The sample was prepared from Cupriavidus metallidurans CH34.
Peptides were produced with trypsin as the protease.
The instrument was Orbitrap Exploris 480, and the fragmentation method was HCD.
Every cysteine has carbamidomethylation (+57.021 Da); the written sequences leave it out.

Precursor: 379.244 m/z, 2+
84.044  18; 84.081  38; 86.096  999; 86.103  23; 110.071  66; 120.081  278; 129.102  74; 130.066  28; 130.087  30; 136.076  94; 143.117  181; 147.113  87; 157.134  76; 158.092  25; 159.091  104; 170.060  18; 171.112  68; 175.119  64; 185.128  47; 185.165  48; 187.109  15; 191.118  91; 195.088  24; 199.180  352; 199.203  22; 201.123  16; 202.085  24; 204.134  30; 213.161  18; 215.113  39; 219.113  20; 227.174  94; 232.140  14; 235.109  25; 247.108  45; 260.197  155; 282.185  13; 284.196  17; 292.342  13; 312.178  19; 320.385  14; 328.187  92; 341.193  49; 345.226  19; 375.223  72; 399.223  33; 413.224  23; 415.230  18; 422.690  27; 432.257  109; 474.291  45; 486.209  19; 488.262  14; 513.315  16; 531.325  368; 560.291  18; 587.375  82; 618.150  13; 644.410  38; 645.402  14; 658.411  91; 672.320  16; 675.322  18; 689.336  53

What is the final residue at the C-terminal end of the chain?
Lysine, written K.

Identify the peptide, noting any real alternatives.
VALVDLK
Posterior probability: 99%

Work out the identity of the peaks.
147.113 y1; 260.197 y2; 375.223 y3; 474.291 y4; 587.375 y5; 658.411 y6; 171.112 b2; 284.196 b3; 129.102 y1-18; 130.087 y1-17; 143.117 a2; 328.187 internal LVD; 399.223 internal ALVD; 84.081 imm. K-17; 86.096 imm. L/I

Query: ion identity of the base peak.
Ion imm. L/I is the peak at m/z 86.096: the immonium ion of leucine or isoleucine.

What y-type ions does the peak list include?
y1, y2, y3, y4, y5 and y6.

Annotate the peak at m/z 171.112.
m/z 171.112 corresponds to b2, i.e. the first 2 residues (VA), charge 1+.

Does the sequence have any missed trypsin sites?
Missed cleavages: none.